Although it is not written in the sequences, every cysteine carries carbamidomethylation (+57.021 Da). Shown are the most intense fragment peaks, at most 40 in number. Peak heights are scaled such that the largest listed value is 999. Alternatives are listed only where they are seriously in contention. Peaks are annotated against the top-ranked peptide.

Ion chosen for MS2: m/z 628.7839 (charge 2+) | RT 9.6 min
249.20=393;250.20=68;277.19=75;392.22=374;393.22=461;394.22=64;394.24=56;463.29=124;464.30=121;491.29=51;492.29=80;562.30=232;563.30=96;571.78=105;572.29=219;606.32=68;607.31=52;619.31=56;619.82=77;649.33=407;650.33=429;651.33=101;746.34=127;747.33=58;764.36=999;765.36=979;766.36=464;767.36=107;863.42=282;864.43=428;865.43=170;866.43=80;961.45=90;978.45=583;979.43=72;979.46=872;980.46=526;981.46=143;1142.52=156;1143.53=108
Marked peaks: y3 393.22, y3+i 394.22, b4 492.29, y9²⁺ 571.78, b5 607.31, p-H2O²⁺ 619.82, y5 650.33, y5+i 651.33, y6 765.36, y6+i 766.36, b7 864.43, b7+i 865.43, y8-H2O 961.45, b8-NH3 978.45, y8 979.46, y8+i 980.46, y9 1142.52, y9+i 1143.53
Candidate sequences:
1. NYTLDWAMDK (99%)
Modifications: none
Molecular formula: C56H81N13O18S
Precursor error: -0.9 ppm
Bond coverage: 5 of 9
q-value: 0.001
Protein: Congo red hypersensitive protein 1 (CRH1, P53301)
Measured neutral mass: 1255.553 Da

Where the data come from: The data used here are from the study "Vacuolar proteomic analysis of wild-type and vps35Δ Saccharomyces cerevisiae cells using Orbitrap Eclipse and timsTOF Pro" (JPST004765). Species: Saccharomyces cerevisiae. Sample details: strain: BY4741; material: isolated vacuoles; genotype: wild type; time: stationary phase. Proteolysis was carried out with trypsin. Low-resolution MS/MS; allow 0.5 m/z on fragment masses.